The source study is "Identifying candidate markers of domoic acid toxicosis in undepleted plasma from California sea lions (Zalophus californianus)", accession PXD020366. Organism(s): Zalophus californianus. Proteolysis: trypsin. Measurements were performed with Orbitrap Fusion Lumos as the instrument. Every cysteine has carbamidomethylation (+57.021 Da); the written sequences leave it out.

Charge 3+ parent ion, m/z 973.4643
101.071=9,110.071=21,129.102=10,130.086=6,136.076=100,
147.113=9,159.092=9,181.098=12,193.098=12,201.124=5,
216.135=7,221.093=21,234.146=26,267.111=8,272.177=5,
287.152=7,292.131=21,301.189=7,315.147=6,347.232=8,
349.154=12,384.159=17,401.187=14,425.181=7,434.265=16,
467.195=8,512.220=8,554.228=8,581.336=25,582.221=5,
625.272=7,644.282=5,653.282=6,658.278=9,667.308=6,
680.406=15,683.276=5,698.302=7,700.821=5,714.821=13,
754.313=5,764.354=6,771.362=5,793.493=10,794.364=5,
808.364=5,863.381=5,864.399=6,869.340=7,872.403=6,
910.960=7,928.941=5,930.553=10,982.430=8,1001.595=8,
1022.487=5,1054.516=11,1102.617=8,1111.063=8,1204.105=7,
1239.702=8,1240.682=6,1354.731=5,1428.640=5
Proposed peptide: YGYQWLSAEHEEADHTAHLVFSLSK, 99%
Mods: none
Formula: C133H188N34O41
Theoretical neutral mass: 2917.3671 Da
Error: +1.4 ppm
Bonds covered: 17 of 24
From protein: Alpha-2-macroglobulin (LOC113922167, A0A6J2D0A8)
Position in protein: 432-456
Organism: Zalophus californianus
Neutral mass: 2917.371 Da
Residues whose order the peaks leave open: Y1-G2, S7-E9, H10-A13, H15-T16
Annotation:
| m/z | ion |
|---|---|
| 101.071 | imm. Q |
| 110.071 | imm. H |
| 129.102 | y1-H2O |
| 130.086 | y1-NH3 |
| 136.076 | imm. Y |
| 147.113 | y1 |
| 159.092 | imm. W |
| 193.098 | a2 |
| 201.124 | internal LS |
| 216.135 | y2-H2O |
| 221.093 | b2 |
| 234.146 | y2 |
| 267.111 | internal EH |
| 287.152 | internal QW-CO |
| 292.131 | internal YQ |
| 315.147 | internal QW |
| 347.232 | y3 |
| 349.154 | internal GYQ |
| 384.159 | b3 |
| 425.181 | internal SAEH |
| 434.265 | y4 |
| 467.195 | internal AEHE |
| 512.220 | b4 |
| 581.336 | y5 |
| 680.406 | y6 |
| 698.302 | b5 |
| 793.493 | y7 |
| 794.364 | b6-NH3 |
| 910.960 | y16^2 |
| 930.553 | y8 |
| 1001.595 | y9 |
| 1054.516 | y19^2 |
| 1111.063 | y20^2 |
| 1204.105 | y21^2 |
| 1239.702 | y11 |
| 1354.731 | y12 |